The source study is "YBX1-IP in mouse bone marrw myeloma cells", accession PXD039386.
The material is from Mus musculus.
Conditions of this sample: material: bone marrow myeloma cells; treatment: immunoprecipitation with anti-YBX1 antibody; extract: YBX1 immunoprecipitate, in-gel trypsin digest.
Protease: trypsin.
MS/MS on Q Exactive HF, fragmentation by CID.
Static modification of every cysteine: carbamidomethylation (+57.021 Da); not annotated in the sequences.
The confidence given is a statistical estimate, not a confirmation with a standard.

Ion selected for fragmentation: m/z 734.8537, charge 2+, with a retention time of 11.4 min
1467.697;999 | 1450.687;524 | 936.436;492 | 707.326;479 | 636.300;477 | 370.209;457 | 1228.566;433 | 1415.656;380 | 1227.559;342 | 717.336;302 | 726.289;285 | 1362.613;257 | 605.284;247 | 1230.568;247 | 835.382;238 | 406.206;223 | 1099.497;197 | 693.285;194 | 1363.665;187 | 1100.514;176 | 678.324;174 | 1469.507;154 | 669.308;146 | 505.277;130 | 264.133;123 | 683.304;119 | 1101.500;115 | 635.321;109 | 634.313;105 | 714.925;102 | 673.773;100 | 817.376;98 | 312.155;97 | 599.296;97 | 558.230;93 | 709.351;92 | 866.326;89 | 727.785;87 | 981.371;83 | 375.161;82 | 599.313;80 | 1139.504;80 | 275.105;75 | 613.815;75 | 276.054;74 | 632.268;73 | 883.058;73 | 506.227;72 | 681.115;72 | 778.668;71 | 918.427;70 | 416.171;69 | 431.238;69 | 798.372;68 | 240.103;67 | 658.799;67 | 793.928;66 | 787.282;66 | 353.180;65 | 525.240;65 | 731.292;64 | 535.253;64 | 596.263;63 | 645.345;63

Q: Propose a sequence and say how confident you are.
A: LQQYTQATESSGR
Reliability: 99%

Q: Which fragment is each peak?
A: b3-NH3+ at 353.180; b3+ at 370.209; y4+ at 406.206; y5+ at 535.253; y11-H2O++ at 605.284; b5+ at 634.313; y6+ at 636.300; y12-H2O++ at 669.308; y12++ at 678.324; y7+ at 707.326; y8-H2O+ at 817.376; y8+ at 835.382; y9-H2O+ at 918.427; y9+ at 936.436; y10+ at 1099.497; y11+ at 1227.559; y11+ M+1 at 1228.566

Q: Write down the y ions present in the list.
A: y4, y5, y6, y7, y8, y9, y10, y11 and y12.

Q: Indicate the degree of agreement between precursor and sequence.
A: Computed m/z 734.8550, giving -1.7 ppm error.

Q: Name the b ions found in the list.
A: b3 and b5.

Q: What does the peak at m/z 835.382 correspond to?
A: It is y8+ at m/z 835.382: the last 8 residues (QATESSGR), charge 1+.